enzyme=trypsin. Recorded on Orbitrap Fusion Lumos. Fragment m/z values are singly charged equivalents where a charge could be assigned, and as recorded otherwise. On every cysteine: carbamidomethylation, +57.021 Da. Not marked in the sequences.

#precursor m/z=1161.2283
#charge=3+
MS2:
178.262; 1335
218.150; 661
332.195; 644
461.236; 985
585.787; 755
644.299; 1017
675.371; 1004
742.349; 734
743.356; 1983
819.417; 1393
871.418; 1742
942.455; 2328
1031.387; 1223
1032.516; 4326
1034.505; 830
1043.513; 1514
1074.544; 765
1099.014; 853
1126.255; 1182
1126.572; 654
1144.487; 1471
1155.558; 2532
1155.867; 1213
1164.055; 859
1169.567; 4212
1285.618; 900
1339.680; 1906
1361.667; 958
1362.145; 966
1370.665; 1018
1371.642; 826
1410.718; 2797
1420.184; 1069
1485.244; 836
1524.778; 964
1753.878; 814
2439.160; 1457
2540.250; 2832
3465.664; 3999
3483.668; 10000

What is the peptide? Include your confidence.
  KEEQEVQATLESEEVDLNAGLHGNWTLENAK: almost certain, 99%

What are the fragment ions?
218.150,y2+
332.195,y3+
461.236,y4+
675.371,y6+
1032.516,y9+
1169.567,y10+
1339.680,y12+
1410.718,y13+
1524.778,y14+
819.417,y15++
1099.014,y20++
2439.160,y22+
2540.250,y23+
644.299,b5+
743.356,b6+
871.418,b7+
942.455,b8+
1043.513,b9+
1285.618,b11+
1361.667,y25-NH3++
742.349,b13-H2O++
1155.558,precursor-NH3+++

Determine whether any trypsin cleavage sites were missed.
Missed after K1; count 1.